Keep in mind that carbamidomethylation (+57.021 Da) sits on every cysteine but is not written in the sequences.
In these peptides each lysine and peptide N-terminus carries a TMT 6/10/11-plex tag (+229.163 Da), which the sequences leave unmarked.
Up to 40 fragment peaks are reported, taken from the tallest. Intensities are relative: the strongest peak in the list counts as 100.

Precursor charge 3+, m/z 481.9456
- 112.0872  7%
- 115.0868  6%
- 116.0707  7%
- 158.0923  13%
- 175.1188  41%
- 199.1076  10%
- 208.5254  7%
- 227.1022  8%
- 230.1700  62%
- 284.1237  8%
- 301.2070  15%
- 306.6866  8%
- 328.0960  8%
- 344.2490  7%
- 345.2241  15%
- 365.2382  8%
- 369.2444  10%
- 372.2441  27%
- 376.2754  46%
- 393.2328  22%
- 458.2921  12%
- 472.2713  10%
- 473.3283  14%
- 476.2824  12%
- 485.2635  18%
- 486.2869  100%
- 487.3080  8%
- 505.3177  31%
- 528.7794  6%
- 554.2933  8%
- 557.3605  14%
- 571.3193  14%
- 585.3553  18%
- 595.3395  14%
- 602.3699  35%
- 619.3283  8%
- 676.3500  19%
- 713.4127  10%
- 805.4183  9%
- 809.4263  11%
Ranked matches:
1) AANVQEPEK [0.99]
Molecular formula: C57[13C]8H108N14[15N]2O20
Calculated monoisotopic mass: 1442.8135 Da
Intensity explained: 57%
Bond coverage: 8 of 8
Source protein: Ribosomal RNA processing protein 1 homolog A (RRP1, P56182)
Protein positions: 447-455
Measured neutral mass: 1442.815 Da
Order not shown by the fragments: none
Ion assignments:
376.2754,y1
505.3177,y2
602.3699,y3
301.2070,b1
372.2441,b2
486.2869,b3
585.3553,b4
713.4127,b5
487.3080,y2-H2O
344.2490,a2
458.2921,a3
557.3605,a4
199.1076,internal EP-CO
227.1022,internal EP
230.1700,intact tag

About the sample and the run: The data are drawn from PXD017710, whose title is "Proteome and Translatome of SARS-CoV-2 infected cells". This sample is of Homo sapiens origin. Sample conditions: run type: fraction series; material: cells; fraction: 2. Digestion of the proteins employed trypsin. Fragment spectra were generated by HCD and measured on Q Exactive HF.